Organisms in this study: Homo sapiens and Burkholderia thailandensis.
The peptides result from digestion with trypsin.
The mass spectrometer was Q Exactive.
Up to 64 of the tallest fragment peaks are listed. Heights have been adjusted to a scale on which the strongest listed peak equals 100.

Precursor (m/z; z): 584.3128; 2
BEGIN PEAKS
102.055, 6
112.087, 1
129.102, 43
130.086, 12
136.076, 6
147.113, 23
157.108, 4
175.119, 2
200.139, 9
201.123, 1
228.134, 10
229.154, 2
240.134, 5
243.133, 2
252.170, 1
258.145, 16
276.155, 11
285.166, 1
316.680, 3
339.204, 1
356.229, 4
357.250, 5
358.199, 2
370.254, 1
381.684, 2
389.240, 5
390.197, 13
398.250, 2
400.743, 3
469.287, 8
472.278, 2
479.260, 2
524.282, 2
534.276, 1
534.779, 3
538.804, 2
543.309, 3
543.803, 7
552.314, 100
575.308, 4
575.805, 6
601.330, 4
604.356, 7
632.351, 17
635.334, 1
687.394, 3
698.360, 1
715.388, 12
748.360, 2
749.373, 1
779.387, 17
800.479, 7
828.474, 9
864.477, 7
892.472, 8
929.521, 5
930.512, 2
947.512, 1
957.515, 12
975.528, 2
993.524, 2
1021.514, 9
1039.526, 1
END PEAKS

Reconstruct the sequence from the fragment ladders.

The 2+ precursor ion, m/z 584.3128, has neutral mass 1166.611 Da.

y ions: C-terminus first, starting mass water plus a proton (19.018):
y1 147.113: +128.095 = K
y2 276.155: +129.042 = E
y3 389.240: +113.085 = L/I
MH+ exceeds the last y ion by 778.38, corresponding to residues not identified by this step

b series, N-terminal residue first, counted from a proton (1.007):
b2 285.166: +284.159 = a gap that could be Q + R
b3 398.250: +113.084 = L/I
b4 469.287: +71.037 = A
b5 632.351: +163.064 = Y
b6 779.387: +147.036 = M(+15.99)
b7 892.472: +113.085 = L/I
b8 1021.514: +129.042 = E
What is left from the last b ion to MH+ less water: 128.09 = K

Result: [284.159]LAYM(+15.99)LEK, incomplete where a mass is shown. Mass does not tell L from I, so L stands for either.

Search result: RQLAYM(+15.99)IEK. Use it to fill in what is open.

284.159: RQ, 284.160 by calculation
The peptide's calculated mass is 1166.612 Da.

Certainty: 99%
Fragment ions: 102.06 -> imm(E); 112.09 -> imm(R-NH3); 129.10 -> y1-H2O; 130.09 -> y1-NH3; 136.08 -> imm(Y); 147.11 -> y1; 258.15 -> y2-H2O; 276.16 -> y2; 285.17 -> b2; 316.68 -> b5++; 370.25 -> a3; 381.68 -> b6-NH3++; 389.24 -> y3; 390.20 -> b6++; 398.25 -> b3; 469.29 -> b4; 472.28 -> y4-CH4SO; 552.31 -> p-CH4SO++; 575.31 -> p-H2O++; 575.81 -> p-NH3++; 604.36 -> a5; 632.35 -> b5; 715.39 -> b6-CH4SO; 779.39 -> b6; 828.47 -> b7-CH4SO; 864.48 -> a7; 892.47 -> b7; 957.52 -> b8-CH4SO; 993.52 -> a8; 1021.51 -> b8